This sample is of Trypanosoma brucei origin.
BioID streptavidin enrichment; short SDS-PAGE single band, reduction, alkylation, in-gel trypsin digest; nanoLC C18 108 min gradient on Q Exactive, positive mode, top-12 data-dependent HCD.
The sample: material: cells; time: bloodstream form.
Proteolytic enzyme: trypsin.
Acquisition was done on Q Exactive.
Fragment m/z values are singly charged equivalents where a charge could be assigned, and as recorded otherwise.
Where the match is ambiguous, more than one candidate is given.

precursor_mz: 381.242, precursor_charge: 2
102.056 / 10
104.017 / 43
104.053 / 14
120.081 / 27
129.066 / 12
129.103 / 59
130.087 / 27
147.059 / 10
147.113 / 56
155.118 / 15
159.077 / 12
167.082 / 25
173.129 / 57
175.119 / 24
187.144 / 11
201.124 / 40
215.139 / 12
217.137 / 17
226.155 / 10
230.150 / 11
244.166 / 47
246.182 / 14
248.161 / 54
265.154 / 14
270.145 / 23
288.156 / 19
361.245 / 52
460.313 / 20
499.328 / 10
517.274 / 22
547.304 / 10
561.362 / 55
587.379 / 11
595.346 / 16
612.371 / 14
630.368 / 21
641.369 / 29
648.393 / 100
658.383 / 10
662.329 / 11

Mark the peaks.
y1	147.113
y2	248.161
y3	361.245
y4	460.313
y5	561.362
y6	648.393
b2	201.124
y1-H2O	129.103
y1-NH3	130.087
y2-H2O	230.150
a2	173.129
internal-LT-CO	187.144
internal-LT	215.139
internal-STV-H2O	270.145
internal-STV	288.156

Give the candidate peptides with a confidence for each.
LSTVLTK [99%]

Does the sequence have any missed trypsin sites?
None were missed.

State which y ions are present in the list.
y1, y2, y3, y4, y5 and y6.

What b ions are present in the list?
b2.